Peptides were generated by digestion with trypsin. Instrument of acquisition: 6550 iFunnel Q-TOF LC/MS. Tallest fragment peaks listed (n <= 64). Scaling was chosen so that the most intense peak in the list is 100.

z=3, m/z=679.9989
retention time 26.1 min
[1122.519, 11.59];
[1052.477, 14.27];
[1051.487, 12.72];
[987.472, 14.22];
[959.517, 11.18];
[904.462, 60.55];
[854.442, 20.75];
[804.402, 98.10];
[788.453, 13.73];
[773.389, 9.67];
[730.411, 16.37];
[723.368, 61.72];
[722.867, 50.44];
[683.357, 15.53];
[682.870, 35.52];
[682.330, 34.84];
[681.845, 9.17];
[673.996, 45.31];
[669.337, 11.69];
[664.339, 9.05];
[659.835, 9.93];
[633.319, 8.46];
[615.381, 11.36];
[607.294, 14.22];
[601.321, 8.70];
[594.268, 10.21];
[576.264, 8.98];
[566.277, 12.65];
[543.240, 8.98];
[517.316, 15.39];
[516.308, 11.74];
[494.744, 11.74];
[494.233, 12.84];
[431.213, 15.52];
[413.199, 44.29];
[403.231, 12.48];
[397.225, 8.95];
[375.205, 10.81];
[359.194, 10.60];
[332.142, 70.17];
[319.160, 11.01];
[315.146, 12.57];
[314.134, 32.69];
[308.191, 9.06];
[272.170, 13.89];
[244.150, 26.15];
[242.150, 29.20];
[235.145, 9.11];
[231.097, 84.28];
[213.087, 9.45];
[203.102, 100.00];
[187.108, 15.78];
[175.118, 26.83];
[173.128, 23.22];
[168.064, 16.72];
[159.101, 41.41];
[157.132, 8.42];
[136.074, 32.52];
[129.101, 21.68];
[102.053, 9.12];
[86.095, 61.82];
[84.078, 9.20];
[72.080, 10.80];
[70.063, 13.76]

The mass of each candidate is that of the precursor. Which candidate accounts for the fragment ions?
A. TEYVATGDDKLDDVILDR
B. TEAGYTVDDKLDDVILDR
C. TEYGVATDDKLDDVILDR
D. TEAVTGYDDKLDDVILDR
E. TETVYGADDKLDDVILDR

Answer: E

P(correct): 99%
Ions assigned:
175.118	y1
403.231	y3
516.308	y4
615.381	y5
308.191	y5++
730.411	y6
601.321	y10++
722.867	y13++
804.402	y14++
904.462	y16++
231.097	b2
332.142	b3
431.213	b4
594.268	b5
213.087	b2-H2O
314.134	b3-H2O
413.199	b4-H2O
576.264	b5-H2O
203.102	a2
566.277	a5
673.996	precursor-H2O+++
72.080	Imm-V
86.095	Imm-L/I
136.074	Imm-Y
723.368	y13++ isotope